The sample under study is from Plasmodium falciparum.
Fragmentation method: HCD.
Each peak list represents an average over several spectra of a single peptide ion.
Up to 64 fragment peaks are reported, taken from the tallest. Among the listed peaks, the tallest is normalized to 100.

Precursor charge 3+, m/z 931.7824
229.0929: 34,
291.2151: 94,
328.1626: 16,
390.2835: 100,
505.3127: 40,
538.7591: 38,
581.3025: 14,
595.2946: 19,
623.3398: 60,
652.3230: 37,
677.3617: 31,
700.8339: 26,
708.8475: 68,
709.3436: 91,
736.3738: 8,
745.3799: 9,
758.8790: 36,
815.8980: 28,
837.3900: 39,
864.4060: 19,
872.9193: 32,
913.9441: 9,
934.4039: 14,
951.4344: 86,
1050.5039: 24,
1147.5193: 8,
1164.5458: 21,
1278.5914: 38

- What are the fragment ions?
  - 229.0929: internal NN
- 291.2151: y1
- 328.1626: internal NNV
- 390.2835: y2
- 505.3127: y3
- 623.3398: b4
- 677.3617: y5
- 708.8475: b11 2+
- 709.3436: b11 2+ iso1
- 837.3900: y6
- 934.4039: y7-NH3
- 951.4344: y7
- 1050.5039: y8
- 1147.5193: y9-NH3
- 1164.5458: y9
- 1278.5914: y10

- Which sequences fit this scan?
  - [+144.1021]-NNIHHSNNINNVNNVNC[+57.0215]GDDVK[+144.1021] (confidence 0.99)

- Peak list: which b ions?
  b4 and b11.